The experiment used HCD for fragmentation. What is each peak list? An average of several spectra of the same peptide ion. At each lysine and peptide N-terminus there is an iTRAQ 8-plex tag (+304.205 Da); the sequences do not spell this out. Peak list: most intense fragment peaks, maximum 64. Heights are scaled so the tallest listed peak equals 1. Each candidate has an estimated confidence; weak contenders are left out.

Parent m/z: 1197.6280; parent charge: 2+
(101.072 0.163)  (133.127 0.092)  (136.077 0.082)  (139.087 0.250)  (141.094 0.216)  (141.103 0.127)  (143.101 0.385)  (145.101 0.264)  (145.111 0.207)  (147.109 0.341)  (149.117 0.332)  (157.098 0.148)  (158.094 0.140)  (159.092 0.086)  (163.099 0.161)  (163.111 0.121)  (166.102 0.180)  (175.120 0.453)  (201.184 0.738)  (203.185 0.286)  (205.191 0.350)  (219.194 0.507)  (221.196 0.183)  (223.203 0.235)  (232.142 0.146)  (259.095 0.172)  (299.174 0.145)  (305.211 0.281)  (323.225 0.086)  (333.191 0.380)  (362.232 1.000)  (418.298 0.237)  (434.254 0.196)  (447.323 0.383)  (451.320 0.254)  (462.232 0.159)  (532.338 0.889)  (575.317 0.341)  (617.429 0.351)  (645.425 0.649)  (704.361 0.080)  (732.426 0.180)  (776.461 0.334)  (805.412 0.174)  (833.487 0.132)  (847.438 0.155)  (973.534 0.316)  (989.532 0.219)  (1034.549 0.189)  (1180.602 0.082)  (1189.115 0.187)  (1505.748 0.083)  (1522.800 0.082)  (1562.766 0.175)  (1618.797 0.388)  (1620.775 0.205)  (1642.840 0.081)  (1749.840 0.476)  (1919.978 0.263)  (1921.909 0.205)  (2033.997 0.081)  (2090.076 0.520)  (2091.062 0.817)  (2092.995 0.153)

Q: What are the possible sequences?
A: GLGIMGGGSLEEALTELETGR
Certainty: high, 99%
Other possibilities: none

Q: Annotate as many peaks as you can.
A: 158.09 y1-NH3+ | 175.12 y1+ | 232.14 y2+ | 259.10 int(EE) | 305.21 whole tag | 333.19 y3+ | 362.23 b1+ | 447.32 a2+ | 462.23 y4+ | 532.34 b3+ | 575.32 y5+ | 617.43 a4+ | 645.43 b4+ | 704.36 y6+ | 776.46 b5+ | 805.41 y7+ | 833.49 b6+ | 989.53 y9+ | 1034.55 b9+ | 1189.12 parent-NH3++ | 1618.80 y16+ | 1749.84 y17+

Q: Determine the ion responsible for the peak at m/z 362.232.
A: That peak, m/z 362.232, is b1+: the first residue (G), charge 1+.

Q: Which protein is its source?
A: NADH-quinone oxidoreductase subunit G (nuoG, P33602), residues 540 to 560.

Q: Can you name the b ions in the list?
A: b1, b3, b4, b5, b6 and b9.